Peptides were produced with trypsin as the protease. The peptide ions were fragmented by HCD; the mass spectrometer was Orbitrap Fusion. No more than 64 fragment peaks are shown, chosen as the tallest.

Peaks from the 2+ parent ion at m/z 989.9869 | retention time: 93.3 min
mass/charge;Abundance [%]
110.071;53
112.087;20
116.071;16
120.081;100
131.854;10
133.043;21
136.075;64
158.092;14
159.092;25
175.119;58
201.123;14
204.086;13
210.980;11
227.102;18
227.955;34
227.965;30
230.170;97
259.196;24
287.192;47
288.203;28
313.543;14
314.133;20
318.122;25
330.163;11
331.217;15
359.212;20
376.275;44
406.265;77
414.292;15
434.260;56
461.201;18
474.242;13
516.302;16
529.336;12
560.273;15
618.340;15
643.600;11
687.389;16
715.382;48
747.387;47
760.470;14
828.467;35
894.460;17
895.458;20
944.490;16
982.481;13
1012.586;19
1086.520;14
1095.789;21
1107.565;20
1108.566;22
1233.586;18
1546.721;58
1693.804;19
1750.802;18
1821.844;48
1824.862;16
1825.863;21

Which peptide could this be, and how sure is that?
(tmt)-GFPSEFVNYLNFC(cam)R, confident

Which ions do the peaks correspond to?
{"175.119": "y1", "287.192": "b1", "434.260": "b2", "618.340": "b4", "747.387": "b5", "894.460": "b6", "1107.565": "b8", "158.092": "y1-NH3", "318.122": "y2-NH3", "259.196": "a1", "406.265": "a2", "314.133": "internal PSE", "461.201": "internal FPSE", "560.273": "internal PSEFV", "112.087": "R-NH3 immonium", "120.081": "F immonium", "133.043": "C(cam) immonium", "136.075": "Y immonium", "230.170": "cleaved tag", "1108.566": "b8+i"}

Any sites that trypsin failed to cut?
Count: 0.